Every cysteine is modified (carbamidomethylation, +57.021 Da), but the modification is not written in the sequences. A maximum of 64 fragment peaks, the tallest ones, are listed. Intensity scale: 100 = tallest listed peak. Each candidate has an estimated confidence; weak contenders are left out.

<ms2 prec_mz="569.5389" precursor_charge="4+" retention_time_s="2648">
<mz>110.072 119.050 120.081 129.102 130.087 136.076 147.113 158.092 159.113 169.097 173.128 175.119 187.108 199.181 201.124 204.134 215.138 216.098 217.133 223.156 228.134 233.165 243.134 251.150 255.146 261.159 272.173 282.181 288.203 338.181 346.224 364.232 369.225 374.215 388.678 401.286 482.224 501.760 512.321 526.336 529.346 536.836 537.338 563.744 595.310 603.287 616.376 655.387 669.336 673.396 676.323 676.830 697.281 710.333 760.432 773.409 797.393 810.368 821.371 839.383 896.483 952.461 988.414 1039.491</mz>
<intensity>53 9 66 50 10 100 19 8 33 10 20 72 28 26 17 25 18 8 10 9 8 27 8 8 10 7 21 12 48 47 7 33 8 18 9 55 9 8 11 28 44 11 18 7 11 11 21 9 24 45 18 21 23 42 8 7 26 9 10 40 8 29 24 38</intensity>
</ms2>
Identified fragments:
ion	m/z
H immonium	110.07
F immonium	120.08
Y immonium	136.08
y1-NH3	158.09
y1	175.12
a2	199.18
internal SQ	216.10
internal LH-CO	223.16
internal LH	251.15
y2	288.20
b3-H2O	346.22
b3	364.23
y3	401.29
b8^2	501.76
y4-NH3	512.32
y4	529.35
y5	616.38
y6-H2O	655.39
y6	673.40
b11^2	676.32
b11^2 13C	676.83
y7	760.43
b14-NH3^2	821.37
Call: LLHPFHEQFSDYSGSQILR isolated at M+1
How sure: probable
Modifications: none | Protein: Midasin (MDN1, Q9NU22) | Position in protein: 5434-5452 | Protein's organism: Homo sapiens

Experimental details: Taxonomy: Homo sapiens. The protein sample was treated with trypsin for digestion. Fragmented using HCD.